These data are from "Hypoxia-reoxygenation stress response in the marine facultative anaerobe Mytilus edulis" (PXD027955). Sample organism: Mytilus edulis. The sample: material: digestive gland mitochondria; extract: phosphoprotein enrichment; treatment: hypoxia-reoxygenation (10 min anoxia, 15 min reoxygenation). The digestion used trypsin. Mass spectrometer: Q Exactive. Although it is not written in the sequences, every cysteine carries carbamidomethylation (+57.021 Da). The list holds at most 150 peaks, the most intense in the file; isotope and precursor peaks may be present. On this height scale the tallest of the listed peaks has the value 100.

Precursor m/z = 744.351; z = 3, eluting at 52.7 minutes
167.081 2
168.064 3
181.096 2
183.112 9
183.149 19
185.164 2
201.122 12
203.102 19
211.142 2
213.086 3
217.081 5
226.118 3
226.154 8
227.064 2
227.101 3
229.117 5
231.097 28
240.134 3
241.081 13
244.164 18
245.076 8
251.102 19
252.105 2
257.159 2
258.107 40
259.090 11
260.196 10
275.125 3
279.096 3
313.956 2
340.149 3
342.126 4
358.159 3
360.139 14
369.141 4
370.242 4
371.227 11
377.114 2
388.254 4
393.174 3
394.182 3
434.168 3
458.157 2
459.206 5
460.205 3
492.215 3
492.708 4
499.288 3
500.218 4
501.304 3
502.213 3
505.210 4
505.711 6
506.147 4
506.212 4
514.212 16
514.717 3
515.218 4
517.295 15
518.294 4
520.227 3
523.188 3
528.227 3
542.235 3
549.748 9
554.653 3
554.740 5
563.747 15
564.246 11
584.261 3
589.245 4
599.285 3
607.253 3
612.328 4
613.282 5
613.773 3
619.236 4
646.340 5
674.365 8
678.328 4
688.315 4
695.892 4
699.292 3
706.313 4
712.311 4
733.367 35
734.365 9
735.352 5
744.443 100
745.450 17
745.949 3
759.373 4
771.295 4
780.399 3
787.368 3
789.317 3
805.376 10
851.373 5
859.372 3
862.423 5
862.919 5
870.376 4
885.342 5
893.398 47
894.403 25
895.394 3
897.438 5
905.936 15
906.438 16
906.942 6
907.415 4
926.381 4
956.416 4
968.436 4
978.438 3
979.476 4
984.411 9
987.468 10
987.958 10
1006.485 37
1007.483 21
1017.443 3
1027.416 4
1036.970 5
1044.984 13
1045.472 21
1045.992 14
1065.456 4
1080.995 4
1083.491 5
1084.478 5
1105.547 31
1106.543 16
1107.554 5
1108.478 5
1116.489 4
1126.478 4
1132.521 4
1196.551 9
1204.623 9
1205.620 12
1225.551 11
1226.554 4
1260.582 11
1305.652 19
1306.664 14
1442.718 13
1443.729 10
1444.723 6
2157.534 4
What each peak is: 260.196 = y2 | 388.254 = y3 | 517.295 = y4 | 646.340 = y5 | 733.367 = y6 | 893.398 = y7 | 1006.485 = y8 | 1105.547 = y9 | 1204.623 = y10 | 1305.652 = y11 | 1442.718 = y12 | 862.423 = y15^2 | 905.936 = y16^2 | 987.468 = y17^2 | 1044.984 = y18^2 | 258.107 = b3 | 789.317 = b8 | 926.381 = b9 | 1027.416 = b10 | 514.212 = b10^2 | 1126.478 = b11 | 563.747 = b11^2 | 1225.551 = b12 | 613.282 = b12^2 | 370.242 = y3-H2O | 371.227 = y3-NH3 | 499.288 = y4-H2O | 771.295 = b8-H2O | 505.210 = b10-H2O^2 | 1108.478 = b11-H2O | 554.740 = b11-H2O^2 | 183.112 = internal TV-H2O | 201.122 = internal TV | 217.081 = internal SE | 231.097 = internal EE-CO | 241.081 = internal EE-H2O | 251.102 = internal YS | 259.090 = internal EE | 275.125 = internal HH | 279.096 = internal DY | 377.114 = internal CSE | 252.105 = internal YS iso1 | 514.717 = b10^2 iso1 | 515.218 = b10^2 iso2 | 518.294 = y4 iso1 | 564.246 = b11^2 iso1 | 734.365 = y6 iso1 | 862.919 = y15^2 iso1 | 894.403 = y7 iso1 | 906.438 = y16^2 iso1 | 906.942 = y16^2 iso2 | 1007.483 = y8 iso1 | 1106.543 = y9 iso1 | 1107.554 = y9 iso2 | 1205.620 = y10 iso1 | 1226.554 = b12 iso1 | 1306.664 = y11 iso1 | 1443.729 = y12 iso1 | 1444.723 = y12 iso2
ID: AADYSGSHHTVVICSEEQLK - 99%
Molecular formula: C94H147N27O34S | Monoisotopic mass: 2230.0324 Da | Explained intensity: 55% | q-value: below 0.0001 | Order not shown by the fragments: G6-H8, L19-K20